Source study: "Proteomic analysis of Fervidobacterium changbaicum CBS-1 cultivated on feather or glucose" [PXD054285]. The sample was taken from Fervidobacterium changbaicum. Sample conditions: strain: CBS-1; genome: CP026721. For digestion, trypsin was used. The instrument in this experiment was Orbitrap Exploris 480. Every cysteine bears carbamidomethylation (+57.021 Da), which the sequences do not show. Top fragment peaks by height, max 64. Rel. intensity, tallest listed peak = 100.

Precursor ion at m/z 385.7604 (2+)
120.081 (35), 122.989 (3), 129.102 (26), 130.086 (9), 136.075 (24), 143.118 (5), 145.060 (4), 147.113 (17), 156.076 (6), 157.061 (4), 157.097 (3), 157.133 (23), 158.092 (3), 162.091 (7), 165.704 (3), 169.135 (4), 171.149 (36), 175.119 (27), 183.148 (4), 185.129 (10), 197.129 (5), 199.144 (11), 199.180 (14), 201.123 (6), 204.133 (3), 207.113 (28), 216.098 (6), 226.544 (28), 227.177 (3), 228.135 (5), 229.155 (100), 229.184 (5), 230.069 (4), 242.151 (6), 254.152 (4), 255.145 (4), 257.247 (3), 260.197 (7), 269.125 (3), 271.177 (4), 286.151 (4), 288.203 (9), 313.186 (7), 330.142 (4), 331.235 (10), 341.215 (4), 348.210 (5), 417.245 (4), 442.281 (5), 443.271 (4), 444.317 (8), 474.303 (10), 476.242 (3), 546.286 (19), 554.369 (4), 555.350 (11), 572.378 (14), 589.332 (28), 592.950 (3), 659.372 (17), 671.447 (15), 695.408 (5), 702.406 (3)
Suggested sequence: VVQLAIK
Probability correct: 0.99
Chemical formula: C36H67N9O9
Calculated monoisotopic mass: 769.5062 Da
Precursor error: +0.1 ppm
Intensity explained: 23%
Cleavages seen: 6 of 6
Source protein: Ferrous iron transport protein B (feoB, A0ABX5QQC4)
Location: 243-249
Taxon: Fervidobacterium changbaicum
Order taken from the database: none
Peak identities:
ion	m/z
y1	147.113
y2	260.197
y3	331.235
y4	444.317
y5	572.378
y6	671.447
b2	199.144
y1-H2O	129.102
y1-NH3	130.086
y5-NH3	555.350
a2	171.149